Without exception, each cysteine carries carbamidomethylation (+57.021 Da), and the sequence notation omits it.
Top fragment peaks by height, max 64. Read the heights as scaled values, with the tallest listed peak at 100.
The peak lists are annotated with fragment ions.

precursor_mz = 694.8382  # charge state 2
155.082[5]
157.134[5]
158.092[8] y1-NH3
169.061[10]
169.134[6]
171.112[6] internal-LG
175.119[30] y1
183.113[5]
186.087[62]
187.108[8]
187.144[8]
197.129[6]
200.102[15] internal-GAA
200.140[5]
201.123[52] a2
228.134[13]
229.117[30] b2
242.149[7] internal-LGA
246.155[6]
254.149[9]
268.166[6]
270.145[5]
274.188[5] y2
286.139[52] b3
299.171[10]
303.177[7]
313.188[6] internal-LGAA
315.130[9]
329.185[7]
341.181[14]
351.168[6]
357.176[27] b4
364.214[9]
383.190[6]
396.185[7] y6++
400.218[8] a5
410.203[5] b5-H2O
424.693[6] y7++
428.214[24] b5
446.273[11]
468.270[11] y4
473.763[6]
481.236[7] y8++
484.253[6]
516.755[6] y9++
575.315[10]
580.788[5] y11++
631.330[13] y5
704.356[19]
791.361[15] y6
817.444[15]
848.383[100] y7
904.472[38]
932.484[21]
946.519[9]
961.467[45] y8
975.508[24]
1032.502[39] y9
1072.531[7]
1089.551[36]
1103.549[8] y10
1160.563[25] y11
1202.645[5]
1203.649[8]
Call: DLGAALGCYGHVR (very strong)
Monoisotopic mass: 1387.6667 Da; Precursor mass error: -3.5 ppm; Intensity explained: 56%; Bonds covered: 10 of 12; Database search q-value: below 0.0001; Protein match: tRNA pseudouridine synthase B (truB, Q5LLT4); Species: Ruegeria pomeroyi; Precursor neutral mass: 1387.662 Da; Order not fixed by the main ion series: D1-L2, G10-H11
Probably mixed in: ANINASIEESIAR [z=2] - b2 186.087, y2 246.155, b3 299.171, y4 446.273, b5 484.253, y5 575.315, y6 704.356, y7 817.444, y8 904.472, y9 975.508, y10 1089.551, y11 1202.645

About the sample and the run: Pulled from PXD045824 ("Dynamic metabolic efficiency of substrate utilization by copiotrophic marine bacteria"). Organisms in this study: Alteromonas macleodii and Ruegeria pomeroyi DSS-3. Sample details: strain: DSS-3; material: cells; medium: acetate. Digestion enzyme: trypsin. Tandem mass spectra were obtained on Orbitrap Fusion.